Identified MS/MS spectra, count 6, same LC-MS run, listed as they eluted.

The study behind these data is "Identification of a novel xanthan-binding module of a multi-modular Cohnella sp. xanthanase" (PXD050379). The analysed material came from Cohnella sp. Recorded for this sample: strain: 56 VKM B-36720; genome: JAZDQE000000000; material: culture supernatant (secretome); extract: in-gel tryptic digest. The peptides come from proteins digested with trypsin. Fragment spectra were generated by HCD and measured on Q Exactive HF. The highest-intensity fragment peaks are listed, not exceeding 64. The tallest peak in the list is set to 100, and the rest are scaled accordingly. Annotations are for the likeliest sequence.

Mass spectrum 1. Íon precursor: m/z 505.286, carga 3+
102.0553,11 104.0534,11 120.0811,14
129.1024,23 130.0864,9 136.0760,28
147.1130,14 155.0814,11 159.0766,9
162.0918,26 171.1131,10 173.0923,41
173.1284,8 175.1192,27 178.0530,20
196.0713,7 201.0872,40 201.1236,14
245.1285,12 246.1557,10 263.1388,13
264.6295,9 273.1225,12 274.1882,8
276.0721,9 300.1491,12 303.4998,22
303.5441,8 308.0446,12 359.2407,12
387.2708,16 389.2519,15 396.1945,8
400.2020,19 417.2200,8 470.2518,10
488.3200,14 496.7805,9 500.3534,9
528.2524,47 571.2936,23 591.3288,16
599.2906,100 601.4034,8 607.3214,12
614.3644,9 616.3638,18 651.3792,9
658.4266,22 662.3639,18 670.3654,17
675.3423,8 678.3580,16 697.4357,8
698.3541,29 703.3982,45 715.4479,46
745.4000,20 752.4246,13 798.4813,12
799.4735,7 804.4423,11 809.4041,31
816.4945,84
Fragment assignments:
y1 +R: 175.1192
y2 +V: 274.1882
y3 +L: 387.2708
y4 +I: 500.3534
y5 +T: 601.4034
y6 +G: 658.4266
y7 +G: 715.4479
y8 +T: 816.4945
b5: 528.2524
b5^2: 264.6295
b6 +A: 599.2906
b6^2: 300.1491
b7 +V: 698.3541
b8^2 +T: 400.2020
b14^2: 670.3654
y7-H2O: 697.4357
y8-H2O: 798.4813
y8-NH3: 799.4735
a6: 571.2936
int. TG: 159.0766
int. AV: 171.1131
int. VT-CO: 173.1284
int. VT: 201.1236
Call: RADGQAVTGGTILVR [almost certain]

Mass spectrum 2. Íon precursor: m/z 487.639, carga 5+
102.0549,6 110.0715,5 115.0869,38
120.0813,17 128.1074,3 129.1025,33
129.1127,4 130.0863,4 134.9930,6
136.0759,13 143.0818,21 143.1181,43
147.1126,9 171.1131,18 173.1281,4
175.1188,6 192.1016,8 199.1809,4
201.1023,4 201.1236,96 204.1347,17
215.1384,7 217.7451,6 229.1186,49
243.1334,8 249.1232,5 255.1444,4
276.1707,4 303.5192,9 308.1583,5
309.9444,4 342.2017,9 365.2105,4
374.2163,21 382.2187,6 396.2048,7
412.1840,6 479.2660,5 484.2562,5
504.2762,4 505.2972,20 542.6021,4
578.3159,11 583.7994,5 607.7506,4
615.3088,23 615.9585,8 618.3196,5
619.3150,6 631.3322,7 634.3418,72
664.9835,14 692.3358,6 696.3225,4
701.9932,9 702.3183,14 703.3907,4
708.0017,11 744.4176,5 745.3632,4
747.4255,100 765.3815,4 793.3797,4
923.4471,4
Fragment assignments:
y1 +K: 147.1126
y2 +G: 204.1347
y6: 615.3088
y6^2: 308.1583
y10^2: 583.7994
y11^2 +A: 619.3150
y14^3 +HNH: 542.6021
y16^2 +GY: 923.4471
y16^3: 615.9585
y17^3 +F: 664.9835
y18^3 +E: 708.0017
b2 +AA: 143.0818
y1-H2O: 129.1025
y1-NH3: 130.0863
a2: 115.0869
int. PAQD: 412.1840
E immonium: 102.0549
H immonium: 110.0715
F immonium: 120.0813
Y immonium: 136.0759
Call: AAGLEFGYHNHAFEFKPAQDGK [highly likely]
Looks chimeric with: DLIESTGLK (2+), giving b2 229.1186, b3 342.2017, y5 505.2972, y6 634.3418, y7 747.4255

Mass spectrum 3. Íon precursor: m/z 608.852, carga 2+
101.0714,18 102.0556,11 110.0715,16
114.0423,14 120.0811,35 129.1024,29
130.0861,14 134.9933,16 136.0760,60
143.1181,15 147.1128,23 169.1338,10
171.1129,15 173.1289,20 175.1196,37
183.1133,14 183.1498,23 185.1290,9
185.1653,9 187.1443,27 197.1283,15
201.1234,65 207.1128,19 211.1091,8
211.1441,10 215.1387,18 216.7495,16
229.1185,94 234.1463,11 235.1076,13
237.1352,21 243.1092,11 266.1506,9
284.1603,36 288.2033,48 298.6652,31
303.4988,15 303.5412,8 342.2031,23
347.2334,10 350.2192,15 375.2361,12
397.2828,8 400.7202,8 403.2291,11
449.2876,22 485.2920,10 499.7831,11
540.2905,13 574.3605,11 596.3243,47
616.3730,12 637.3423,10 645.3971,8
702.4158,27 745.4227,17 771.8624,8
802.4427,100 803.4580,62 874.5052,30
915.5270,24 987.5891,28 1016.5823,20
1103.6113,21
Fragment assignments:
y1 +R: 175.1196
y2 +I: 288.2033
y3 +S: 375.2361
y5 +QI: 616.3730
y6 +E: 745.4227
y7 +G: 802.4427
y8 +I: 915.5270
y9 +T: 1016.5823
y10 +S: 1103.6113
b2 +IS: 201.1234
y9-H2O^2: 499.7831
b2-H2O: 183.1133
b3-H2O: 284.1603
a2: 173.1289
Q immonium: 101.0714
E immonium: 102.0556
Call: ISTIGEQISIR [almost certain]

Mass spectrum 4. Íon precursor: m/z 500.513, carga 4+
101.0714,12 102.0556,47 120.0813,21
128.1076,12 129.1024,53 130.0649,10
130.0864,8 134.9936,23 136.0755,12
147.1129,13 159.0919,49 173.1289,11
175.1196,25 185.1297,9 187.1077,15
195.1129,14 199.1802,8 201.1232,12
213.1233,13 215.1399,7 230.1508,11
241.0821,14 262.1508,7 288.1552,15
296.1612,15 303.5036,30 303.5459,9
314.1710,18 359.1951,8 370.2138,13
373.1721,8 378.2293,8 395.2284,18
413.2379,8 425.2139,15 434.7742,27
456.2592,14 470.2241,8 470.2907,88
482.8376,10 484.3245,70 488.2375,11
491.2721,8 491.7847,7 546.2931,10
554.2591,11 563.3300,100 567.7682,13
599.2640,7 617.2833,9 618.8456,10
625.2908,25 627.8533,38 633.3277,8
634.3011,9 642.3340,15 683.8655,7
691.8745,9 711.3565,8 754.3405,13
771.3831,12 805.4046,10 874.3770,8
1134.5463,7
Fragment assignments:
y1 +R: 175.1196
y4 +PLV: 484.3245
y6^2 +RD: 378.2293
y7^2 +L: 434.7742
y8^2 +A: 470.2907
y9^2 +W: 563.3300
y10^2 +E: 627.8533
y11^2 +Q: 691.8745
y15^3: 633.3277
b2 +TK: 230.1508
b3 +E: 359.1951
b4 +E: 488.2375
b5 +E: 617.2833
b6^2 +Q: 373.1721
b7 +E: 874.3770
y10-H2O^2: 618.8456
b2-NH3: 213.1233
b4-H2O: 470.2241
b5-H2O: 599.2640
int. AL: 185.1297
int. ALRD: 456.2592
Q immonium: 101.0714
E immonium: 102.0556
W immonium: 159.0919
Call: TKEEEQEWALRDPLVR [almost certain]

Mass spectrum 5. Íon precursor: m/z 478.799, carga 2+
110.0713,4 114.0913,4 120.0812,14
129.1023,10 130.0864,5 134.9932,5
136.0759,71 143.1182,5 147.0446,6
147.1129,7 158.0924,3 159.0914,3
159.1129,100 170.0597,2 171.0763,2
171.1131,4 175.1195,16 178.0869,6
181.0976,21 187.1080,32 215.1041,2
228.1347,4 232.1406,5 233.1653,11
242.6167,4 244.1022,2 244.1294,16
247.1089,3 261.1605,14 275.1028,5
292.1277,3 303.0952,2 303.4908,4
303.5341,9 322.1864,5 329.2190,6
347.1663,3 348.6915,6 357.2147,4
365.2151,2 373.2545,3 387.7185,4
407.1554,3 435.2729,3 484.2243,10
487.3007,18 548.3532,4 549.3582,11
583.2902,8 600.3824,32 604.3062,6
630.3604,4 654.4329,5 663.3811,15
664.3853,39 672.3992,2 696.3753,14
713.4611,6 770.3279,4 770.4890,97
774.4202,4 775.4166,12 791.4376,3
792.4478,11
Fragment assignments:
y1 +R: 175.1195
y3 +VV: 373.2545
y4 +N: 487.3007
y5 +I: 600.3824
y6 +L: 713.4611
y7 +G: 770.4890
b2 +SV: 187.1080
b3 +G: 244.1294
b4 +L: 357.2147
y1-NH3: 158.0924
a2: 159.1129
a4: 329.2190
int. GL-CO: 143.1182
int. GL: 171.1131
int. IN: 228.1347
Call: SVGLINVVR [almost certain]
Looks chimeric with: YQDLIFR (2+), giving b2 292.1277, y2 322.1864, b3 407.1554, y3 435.2729, y4 548.3532, y5 663.3811, y6 791.4376

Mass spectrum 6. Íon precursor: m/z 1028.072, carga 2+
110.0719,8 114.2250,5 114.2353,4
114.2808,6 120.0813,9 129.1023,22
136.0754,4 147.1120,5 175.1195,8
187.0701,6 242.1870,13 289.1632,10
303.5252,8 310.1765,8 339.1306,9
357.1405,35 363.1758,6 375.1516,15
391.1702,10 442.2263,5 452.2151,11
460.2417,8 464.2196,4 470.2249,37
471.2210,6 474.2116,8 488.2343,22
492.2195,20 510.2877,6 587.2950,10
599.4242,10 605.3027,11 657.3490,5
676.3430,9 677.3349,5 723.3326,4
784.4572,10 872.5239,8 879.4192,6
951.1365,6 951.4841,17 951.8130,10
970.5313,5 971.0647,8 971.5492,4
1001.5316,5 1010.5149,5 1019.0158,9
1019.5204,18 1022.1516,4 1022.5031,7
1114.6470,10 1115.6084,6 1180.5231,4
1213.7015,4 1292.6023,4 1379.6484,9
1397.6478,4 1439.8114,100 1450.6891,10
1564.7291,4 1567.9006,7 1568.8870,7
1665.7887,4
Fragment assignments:
y1 +R: 175.1195
y5: 599.4242
y8 +GTD: 872.5239
y10 +LE: 1114.6470
y11 +V: 1213.7015
y13 +PE: 1439.8114
y14 +K: 1567.9006
y14^2: 784.4572
b2 +DA: 187.0701
b4 +ST: 375.1516
b5 +L: 488.2343
b4-H2O: 357.1405
b5-H2O: 470.2249
a5: 460.2417
int. LK: 242.1870
Call: DASTLKPEVLEGTDLIVVR [almost certain]